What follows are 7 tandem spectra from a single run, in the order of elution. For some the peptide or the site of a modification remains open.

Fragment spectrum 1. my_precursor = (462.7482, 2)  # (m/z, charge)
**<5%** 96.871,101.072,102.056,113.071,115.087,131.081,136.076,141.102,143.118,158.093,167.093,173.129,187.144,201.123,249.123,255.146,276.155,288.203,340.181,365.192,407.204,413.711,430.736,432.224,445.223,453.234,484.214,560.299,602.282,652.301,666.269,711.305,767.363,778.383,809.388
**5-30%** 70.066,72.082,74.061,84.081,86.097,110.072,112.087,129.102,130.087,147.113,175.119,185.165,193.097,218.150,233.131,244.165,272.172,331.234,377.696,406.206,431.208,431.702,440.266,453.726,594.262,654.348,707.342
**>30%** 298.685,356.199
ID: LGH(+57.02)NDLAK (confidence 85%)
Calculated monoisotopic mass: 923.4825 Da | Precursor mass error: -0.7 ppm | Matched intensity: 32% | Bond coverage: 6 of 7 | Neutral mass: 923.482 Da
Labelled peaks:
- y1-H2O, 129.102
- y1, 147.113
- imm(L/I), 86.097
- y6²⁺, 377.696
- y7²⁺, 406.206
- imm(K-NH3), 84.081
- y1-NH3, 130.087
- b5, 594.262
- imm(H), 110.072
- y2, 218.150
- y3, 331.234
- b6, 707.342
- b7, 778.383
- y2-NH3, 201.123
- b3, 365.192
- y5, 560.299
- a2, 143.118

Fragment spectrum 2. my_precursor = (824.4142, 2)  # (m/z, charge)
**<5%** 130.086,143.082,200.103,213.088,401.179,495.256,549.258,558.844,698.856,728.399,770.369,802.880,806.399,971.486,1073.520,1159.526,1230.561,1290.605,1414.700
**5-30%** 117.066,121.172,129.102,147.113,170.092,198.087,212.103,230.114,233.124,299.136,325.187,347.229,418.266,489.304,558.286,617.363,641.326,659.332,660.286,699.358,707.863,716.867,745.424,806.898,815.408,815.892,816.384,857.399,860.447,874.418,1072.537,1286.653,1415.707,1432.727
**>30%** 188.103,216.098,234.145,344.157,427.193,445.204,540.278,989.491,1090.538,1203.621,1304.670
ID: (+57.02)-SAQTLTEDQQAALSK (confidence 70%)
Neutral mass: 1646.814 Da
Labelled peaks:
- y10, 1090.538
- b4-H2O, 427.193
- y12, 1304.670
- b2, 216.098
- b4, 445.204
- a2, 188.103
- y11, 1203.621
- b3, 344.157
- y2, 234.145
- y9, 989.491
- b5-H2O, 540.278
- y8, 860.447
- y13-H2O²⁺, 707.863
- y4, 418.266
- y3, 347.229
- y13, 1432.727
- b2-H2O, 198.087
- y5, 489.304
- a1, 117.066
- int QT, 230.114
- y7, 745.424
- int QT-H2O, 212.103
- y13-NH3, 1415.707
- b6-H2O, 641.326
- prec-H2O²⁺, 815.408
- y1-H2O, 129.102
- y1, 147.113
- y6, 617.363
- b5, 558.286
- y13²⁺, 716.867
- y12-H2O, 1286.653
- y10-H2O, 1072.537
- b6, 659.332
- b11, 1230.561
- y9-H2O, 971.486
- int AQ, 200.103
- int AA, 143.082
- b7-H2O, 770.369
- y7-NH3, 728.399
- y1-NH3, 130.086
- b10, 1159.526
- y10-NH3, 1073.520

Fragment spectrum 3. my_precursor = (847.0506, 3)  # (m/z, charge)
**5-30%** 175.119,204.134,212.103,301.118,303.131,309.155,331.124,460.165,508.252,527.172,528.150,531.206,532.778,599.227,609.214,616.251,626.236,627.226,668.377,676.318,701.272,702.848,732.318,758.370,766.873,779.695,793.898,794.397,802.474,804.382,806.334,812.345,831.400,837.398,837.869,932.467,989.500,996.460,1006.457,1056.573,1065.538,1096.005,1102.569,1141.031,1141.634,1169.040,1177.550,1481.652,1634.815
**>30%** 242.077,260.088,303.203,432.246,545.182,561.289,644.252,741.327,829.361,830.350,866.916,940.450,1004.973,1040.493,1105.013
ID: DSGAEAEFAEQSSESKEH(+57.02)AGLFR (confidence 35%); or DSGAEAEFAEQSSESK(+57.02)EHAGLFR (confidence 25%); or DSGAEAEFAEQSSESKE(+57.02)HAGLFR (confidence 5%); or DSGAEAEFAEQSSE(+57.02)SKEHAGLFR (confidence 5%)
Positional isomers that this scan does not fully resolve.
Neutral mass: 2538.130 Da
Labelled peaks, assuming the first:
- y18²⁺, 1040.493
- y16²⁺, 940.450
- y17²⁺, 1004.973
- y19²⁺, 1105.013
- y15²⁺, 866.916
- b3-H2O, 242.077
- b3, 260.088
- y14²⁺, 831.400
- y1, 175.119
- b4, 331.124
- b5, 460.165
- y21²⁺, 1169.040
- y19-H2O²⁺, 1096.005
- y13-NH3²⁺, 758.370
- y13²⁺, 766.873
- y12²⁺, 702.848
- b6, 531.206
- y17-NH3²⁺, 996.460
- a4, 303.131
- y21³⁺, 779.695

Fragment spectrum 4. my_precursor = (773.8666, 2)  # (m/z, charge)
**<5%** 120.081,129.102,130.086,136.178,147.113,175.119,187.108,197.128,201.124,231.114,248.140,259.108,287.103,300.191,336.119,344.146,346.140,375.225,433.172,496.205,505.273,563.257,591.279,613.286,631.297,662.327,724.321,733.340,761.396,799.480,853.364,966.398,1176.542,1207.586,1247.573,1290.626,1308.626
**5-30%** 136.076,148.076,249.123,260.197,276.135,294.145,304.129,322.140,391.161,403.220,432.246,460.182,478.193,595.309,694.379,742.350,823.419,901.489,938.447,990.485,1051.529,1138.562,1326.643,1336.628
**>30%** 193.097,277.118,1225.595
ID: (+57.02)-YTSSLDEVYGDLK (confidence 65%)
Neutral mass: 1545.719 Da
Labelled peaks:
- a1, 193.097
- y11, 1225.595
- y8, 938.447
- a2, 294.145
- y5, 595.309
- b2, 322.140
- y12, 1326.643
- y10, 1138.562
- b2-H2O, 304.129
- y9, 1051.529
- y4, 432.246
- y2, 260.197
- y7, 823.419
- b4-H2O, 478.193
- b3-H2O, 391.161
- imm(Y), 136.076
- y6, 694.379
- y1-H2O, 129.102
- y1, 147.113
- b7, 853.364
- y11-H2O, 1207.586
- b5-H2O, 591.279
- y3, 375.225
- b6, 724.321
- y12-H2O, 1308.626
- int YGD, 336.119
- int SL, 201.124
- y1-NH3, 130.086
- b4, 496.205
- int DEV, 344.146

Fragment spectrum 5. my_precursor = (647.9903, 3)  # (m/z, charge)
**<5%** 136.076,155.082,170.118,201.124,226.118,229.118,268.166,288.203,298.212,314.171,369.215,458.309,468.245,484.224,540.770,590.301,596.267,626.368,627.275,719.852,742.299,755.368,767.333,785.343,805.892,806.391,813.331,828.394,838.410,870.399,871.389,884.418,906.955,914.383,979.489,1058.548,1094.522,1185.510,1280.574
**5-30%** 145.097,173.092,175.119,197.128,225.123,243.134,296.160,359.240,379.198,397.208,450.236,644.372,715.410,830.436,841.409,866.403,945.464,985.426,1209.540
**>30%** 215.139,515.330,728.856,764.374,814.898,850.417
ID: unknown
Neutral mass: 1940.949 Da

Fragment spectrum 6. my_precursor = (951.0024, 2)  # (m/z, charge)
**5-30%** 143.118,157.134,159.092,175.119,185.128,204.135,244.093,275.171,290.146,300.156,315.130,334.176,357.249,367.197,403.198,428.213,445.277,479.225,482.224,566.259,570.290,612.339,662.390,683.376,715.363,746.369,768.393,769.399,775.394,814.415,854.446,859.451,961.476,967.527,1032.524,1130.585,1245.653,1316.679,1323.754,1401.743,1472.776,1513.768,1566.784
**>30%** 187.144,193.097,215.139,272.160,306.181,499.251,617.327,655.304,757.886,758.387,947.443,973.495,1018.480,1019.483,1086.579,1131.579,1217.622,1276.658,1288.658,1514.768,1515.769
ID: ALDQALAMLNLEGN(+0.98)GLAGK with an M+1 precursor (confidence 90%)
Calculated monoisotopic mass: 1898.9772 Da | Matched intensity: 37% | Bond coverage: 14 of 18 | Neutral mass: 1899.990 Da (M+1 peak)
Labelled peaks:
- a3, 272.160
- y13, 1288.658
- y12, 1217.622
- b5, 499.251
- y10, 973.495
- y11, 1086.579
- y7, 617.327
- y14, 1401.743
- y5, 445.277
- y8, 746.369
- int DQA, 315.130
- y2, 204.135
- y3, 275.171
- a2, 157.134
- b4, 428.213
- b2, 185.128
- y9, 859.451
- b6, 612.339
- b3, 300.156
- b7, 683.376
- b8, 814.415
- b5-NH3, 482.224
- y15, 1472.776

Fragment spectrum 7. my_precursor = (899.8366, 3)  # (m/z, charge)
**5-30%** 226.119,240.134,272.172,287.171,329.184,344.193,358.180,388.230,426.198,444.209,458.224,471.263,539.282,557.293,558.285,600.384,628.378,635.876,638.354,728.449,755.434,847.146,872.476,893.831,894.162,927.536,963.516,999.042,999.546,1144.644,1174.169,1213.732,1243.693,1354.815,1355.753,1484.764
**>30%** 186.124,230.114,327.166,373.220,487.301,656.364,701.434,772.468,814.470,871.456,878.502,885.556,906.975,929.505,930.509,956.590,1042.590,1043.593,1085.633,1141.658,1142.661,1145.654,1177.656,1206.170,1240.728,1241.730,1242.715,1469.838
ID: TGK(+57.02)PLM(+15.99)IIAEDIEKEALATLVVNR (confidence 25%); or (+57.02)-TGKPLM(+15.99)IIAEDIEKEALATLVVNR (confidence 10%)
Positional isomers that this scan does not fully resolve.
Neutral mass: 2696.488 Da
Labelled peaks, assuming the first:
- y7, 772.468
- y21²⁺, 1177.656
- y10, 1085.633
- y9, 956.590
- y6, 701.434
- y8, 885.556
- b3-NH3, 327.166
- prec-CH4SO³⁺, 878.502
- y21-CH4SO²⁺, 1145.654
- b16²⁺, 906.975
- y4, 487.301
- b15²⁺, 871.456
- prec-NH3³⁺, 894.162
- b18²⁺+i, 999.546
- y3, 388.230
- y5, 600.384
- b17²⁺, 963.516
- int KEA, 329.184
- b3, 344.193
- y22³⁺, 847.146
- b18²⁺, 999.042
- int PLM(+15.99)I, 471.263
- y11, 1213.732
- prec-H2O³⁺, 893.831
- int PLM(+15.99), 358.180
- int EKEA, 458.224
- b13, 1484.764
- b8, 927.536

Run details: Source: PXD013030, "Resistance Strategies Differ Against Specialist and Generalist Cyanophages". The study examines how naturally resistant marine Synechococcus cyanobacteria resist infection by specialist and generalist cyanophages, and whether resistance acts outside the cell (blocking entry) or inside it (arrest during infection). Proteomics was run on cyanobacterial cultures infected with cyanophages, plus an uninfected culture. Digestion of the proteins employed trypsin. The mass spectrometer used was Q Exactive, with HCD as the fragmentation method.